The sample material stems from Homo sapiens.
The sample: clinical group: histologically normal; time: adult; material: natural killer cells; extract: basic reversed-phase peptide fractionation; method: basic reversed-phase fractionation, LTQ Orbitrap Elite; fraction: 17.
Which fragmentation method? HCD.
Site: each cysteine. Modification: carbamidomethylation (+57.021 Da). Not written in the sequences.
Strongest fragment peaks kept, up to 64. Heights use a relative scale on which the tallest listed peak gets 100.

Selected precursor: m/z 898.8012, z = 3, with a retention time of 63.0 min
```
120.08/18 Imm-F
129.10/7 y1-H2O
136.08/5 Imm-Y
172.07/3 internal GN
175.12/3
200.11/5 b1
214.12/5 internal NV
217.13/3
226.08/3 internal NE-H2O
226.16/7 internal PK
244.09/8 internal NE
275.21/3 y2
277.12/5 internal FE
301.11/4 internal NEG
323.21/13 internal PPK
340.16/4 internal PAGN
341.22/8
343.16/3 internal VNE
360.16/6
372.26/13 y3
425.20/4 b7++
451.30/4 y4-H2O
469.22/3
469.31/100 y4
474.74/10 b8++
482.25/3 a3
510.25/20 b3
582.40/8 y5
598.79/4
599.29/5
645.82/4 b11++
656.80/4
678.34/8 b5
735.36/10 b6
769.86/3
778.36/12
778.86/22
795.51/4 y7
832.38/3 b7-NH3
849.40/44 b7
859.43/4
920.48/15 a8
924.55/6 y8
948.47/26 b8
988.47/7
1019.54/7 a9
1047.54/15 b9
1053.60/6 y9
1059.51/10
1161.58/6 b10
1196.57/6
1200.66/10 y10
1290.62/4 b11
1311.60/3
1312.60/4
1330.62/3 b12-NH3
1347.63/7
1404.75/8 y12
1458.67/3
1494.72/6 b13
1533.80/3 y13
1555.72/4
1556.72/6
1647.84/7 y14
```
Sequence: (carb)-RYFPAGNVVNEGFFEENVLPPKK (almost certain)
Modifications: carbamylation on the N-terminus; Formula: C125H184N32O35; Intensity explained: 78%; Protein match: Golgi-associated plant pathogenesis-related protein 1 (GLIPR2, Q9H4G4); Position in protein: 132-154; Protein's organism: Homo sapiens; Neutral mass: 2693.382 Da